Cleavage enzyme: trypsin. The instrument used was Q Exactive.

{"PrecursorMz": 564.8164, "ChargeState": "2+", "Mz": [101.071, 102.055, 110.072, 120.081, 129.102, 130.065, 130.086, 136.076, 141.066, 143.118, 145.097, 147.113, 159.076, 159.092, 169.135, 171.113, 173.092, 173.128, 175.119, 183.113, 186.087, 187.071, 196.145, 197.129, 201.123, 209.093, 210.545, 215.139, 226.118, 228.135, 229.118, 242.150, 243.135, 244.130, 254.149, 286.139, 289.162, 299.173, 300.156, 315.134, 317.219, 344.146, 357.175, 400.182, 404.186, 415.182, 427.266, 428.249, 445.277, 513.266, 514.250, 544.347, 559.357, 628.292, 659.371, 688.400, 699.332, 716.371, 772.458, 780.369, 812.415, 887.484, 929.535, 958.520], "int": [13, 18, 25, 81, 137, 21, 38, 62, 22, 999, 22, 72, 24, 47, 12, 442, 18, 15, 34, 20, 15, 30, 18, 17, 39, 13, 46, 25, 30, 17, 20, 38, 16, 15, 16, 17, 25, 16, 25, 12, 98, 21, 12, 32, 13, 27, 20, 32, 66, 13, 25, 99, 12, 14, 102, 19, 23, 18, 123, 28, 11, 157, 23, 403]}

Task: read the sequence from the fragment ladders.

The precursor has m/z 564.8164 and charge 2+, which gives a neutral mass of 1127.618 Da.

y ladder, read from the C-terminal end, beginning with water plus a proton (19.018):
y1 147.113: +128.095 = K
y3 317.219: +170.106 = a gap that may be A + V, or G + L/I (this step gives no order)
y4 445.277: +128.058 = Q
y5 544.347: +99.070 = V
y6 659.371: +115.024 = D
y7 772.458: +113.087 = L/I
y8 887.484: +115.026 = D
y9 958.520: +71.036 = A
Spacing between the final y ion and MH+: 170.11 = a gap that may be A + V, or G + L/I (this step gives no order)

b ions: N-terminus first, starting mass one proton (1.007):
b2 171.113: +170.106 = a gap that may be A + V, or G + L/I (this step gives no order)
b3 242.150: +71.037 = A
b4 357.175: +115.025 = D
b(n) 812.415: +455.240 = an unassigned stretch
Step from the last b ion to MH+ less water: 298.20 = an unassigned stretch

The steps fix [gap 170.106]ADLDVQ[gap 170.106]K, where a mass stands for residues that they leave open. I and L are not distinguished.

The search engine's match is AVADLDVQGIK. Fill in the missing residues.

Gap 170.106 -> AV (170.106)
Gap 170.106 -> GI (170.106)
Calculated mass 1127.619 Da; observed 1127.618 Da.

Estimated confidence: very strong
Peak labels: 143.12: a2; 171.11: b2; 958.52: y9; 887.48: y8; 129.10: y1-H2O; 772.46: y7; 659.37: y6; 544.35: y5; 317.22: y3; 147.11: y1; 445.28: y4; 201.12: int. DL-CO; 130.09: y1-NH3; 242.15: b3; 428.25: y4-NH3; 400.18: int. DVQG; 187.07: int. AD; 415.18: int. ADLD; 300.16: int. ADL; 159.08: int. AD-CO; 344.15: int. DLD; 229.12: int. DL; 427.27: y4-H2O; 228.14: int. VQ; 286.14: int. VAD; 299.17: int. QGI; 186.09: int. QG; 101.07: Imm-Q; 357.18: b4; 812.42: b8